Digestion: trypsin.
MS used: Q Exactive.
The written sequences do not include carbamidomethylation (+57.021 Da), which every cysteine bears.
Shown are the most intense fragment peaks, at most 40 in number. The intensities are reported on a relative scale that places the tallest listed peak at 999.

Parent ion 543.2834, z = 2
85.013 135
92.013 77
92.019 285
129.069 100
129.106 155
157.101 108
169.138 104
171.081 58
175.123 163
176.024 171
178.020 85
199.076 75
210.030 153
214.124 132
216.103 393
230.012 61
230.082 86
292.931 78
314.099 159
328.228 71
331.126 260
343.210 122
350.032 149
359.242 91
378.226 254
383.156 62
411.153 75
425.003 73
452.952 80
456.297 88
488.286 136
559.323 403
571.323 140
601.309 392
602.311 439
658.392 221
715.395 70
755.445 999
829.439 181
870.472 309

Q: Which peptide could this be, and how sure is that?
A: TNDPVAEAIR
Match probability: 0.99
Could also be: none

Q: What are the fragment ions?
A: 314.099: b3-17, 331.126: b3, 359.242: y3, 378.226: y7^2, 411.153: b4-17, 488.286: y4, 559.323: y5, 658.392: y6, 755.445: y7, 870.472: y8